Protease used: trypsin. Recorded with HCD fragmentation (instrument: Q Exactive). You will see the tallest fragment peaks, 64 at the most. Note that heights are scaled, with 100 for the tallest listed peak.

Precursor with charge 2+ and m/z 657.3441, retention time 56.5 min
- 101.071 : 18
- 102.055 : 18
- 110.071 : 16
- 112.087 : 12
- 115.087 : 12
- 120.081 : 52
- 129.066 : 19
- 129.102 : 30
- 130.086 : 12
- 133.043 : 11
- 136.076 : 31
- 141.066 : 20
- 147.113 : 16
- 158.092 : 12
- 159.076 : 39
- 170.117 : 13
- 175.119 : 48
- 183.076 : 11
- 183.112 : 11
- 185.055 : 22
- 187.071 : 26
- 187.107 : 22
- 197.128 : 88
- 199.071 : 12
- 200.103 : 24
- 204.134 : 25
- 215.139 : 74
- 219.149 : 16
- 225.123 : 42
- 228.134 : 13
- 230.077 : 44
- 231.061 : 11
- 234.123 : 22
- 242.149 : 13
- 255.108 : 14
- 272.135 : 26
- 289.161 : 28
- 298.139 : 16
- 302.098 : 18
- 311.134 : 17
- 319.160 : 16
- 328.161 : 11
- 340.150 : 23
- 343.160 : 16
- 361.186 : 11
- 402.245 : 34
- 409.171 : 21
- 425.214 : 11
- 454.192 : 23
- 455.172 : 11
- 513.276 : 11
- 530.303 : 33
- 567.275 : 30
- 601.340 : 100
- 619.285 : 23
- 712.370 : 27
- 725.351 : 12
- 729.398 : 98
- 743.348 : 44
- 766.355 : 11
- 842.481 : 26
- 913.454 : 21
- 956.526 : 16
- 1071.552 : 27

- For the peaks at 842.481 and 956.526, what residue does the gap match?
  The separation is 114.045, consistent with asparagine (N) at residue mass 114.043.

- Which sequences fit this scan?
  ELDNLQAQLNR (very high)

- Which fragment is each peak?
  101.071 Q immonium, 102.055 a1, 112.087 R-NH3 immonium, 158.092 y1-NH3, 175.119 y1, 200.103 int. QA, 215.139 a2, 225.123 b2-H2O, 228.134 int. NL, 230.077 int. DN, 242.149 int. LQ, 272.135 y2-NH3, 289.161 y2, 328.161 int. QAQ, 340.150 b3-H2O, 343.160 int. LDN, 402.245 y3, 454.192 b4-H2O, 455.172 b4-NH3, 513.276 y4-NH3, 530.303 y4, 567.275 b5-H2O, 601.340 y5, 712.370 y6-NH3, 729.398 y6, 842.481 y7, 956.526 y8, 1071.552 y9

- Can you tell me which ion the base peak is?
  m/z 601.340 = y5; the last 5 residues (AQLNR), charge 1+.

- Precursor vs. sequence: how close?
  Error +0.1 ppm vs. calculated m/z 657.3440.